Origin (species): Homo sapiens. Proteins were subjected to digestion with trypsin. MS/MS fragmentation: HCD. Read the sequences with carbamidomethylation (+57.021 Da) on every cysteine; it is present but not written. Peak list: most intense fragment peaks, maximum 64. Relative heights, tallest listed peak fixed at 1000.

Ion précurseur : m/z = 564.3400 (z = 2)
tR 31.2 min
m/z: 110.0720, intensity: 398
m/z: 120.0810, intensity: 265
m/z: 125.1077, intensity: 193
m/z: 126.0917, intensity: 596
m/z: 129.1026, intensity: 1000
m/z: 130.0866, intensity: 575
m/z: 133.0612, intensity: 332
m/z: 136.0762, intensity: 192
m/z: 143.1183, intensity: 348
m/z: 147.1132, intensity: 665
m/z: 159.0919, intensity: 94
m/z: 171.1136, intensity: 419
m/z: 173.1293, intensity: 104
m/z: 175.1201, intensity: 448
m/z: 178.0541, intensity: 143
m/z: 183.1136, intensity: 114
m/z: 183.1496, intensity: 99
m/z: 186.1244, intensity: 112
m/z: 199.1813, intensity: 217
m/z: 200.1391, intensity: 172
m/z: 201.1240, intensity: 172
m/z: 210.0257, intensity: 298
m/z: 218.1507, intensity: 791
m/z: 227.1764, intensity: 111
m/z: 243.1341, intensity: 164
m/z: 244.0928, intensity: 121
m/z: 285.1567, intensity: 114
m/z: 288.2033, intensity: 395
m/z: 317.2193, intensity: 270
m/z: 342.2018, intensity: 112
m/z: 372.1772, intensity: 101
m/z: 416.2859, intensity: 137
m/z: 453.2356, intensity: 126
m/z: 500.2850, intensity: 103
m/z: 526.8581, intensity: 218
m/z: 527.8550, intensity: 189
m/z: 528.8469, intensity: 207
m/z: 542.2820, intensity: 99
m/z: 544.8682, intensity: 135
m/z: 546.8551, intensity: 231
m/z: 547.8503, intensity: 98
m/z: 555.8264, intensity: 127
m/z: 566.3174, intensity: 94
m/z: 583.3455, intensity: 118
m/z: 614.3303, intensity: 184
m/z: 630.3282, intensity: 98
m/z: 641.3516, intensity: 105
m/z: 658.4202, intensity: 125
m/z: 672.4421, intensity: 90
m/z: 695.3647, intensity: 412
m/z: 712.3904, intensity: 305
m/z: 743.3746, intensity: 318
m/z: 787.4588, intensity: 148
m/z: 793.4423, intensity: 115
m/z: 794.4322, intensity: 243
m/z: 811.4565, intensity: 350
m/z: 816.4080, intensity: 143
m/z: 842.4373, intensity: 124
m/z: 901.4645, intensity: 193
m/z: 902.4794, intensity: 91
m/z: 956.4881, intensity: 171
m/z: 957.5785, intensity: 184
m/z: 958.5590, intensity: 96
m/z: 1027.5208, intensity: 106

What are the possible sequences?
(+42.01)-KGLELEVVAK
Est. probability: 99%
Next best: -

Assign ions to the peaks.
y1-H2O 129.1026 | y1-NH3 130.0866 | a1 143.1183 | y1 147.1132 | b1 171.1136 | a2 200.1391 | y2-NH3 201.1240 | y2 218.1507 | LE internal 243.1341 | y3 317.2193 | LEV internal 342.2018 | ELE internal 372.1772 | y4 416.2859 | b4-NH3 453.2356 | p-NH3++ 555.8264 | b5-NH3 566.3174 | b5 583.3455 | y6 658.4202 | b6-NH3 695.3647 | b6 712.3904 | y7 787.4588 | b7-H2O 793.4423 | b7-NH3 794.4322 | b7 811.4565

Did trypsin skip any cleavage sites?
1 missed: after K1.

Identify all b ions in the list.
b1, b5, b6 and b7.

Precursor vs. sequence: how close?
The theoretical value, m/z 564.3372, yields a relative error of +5.0 ppm.

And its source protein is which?
Probable C-mannosyltransferase DPY19L2 (DPY19L2, Q6NUT2), residues 66 to 75.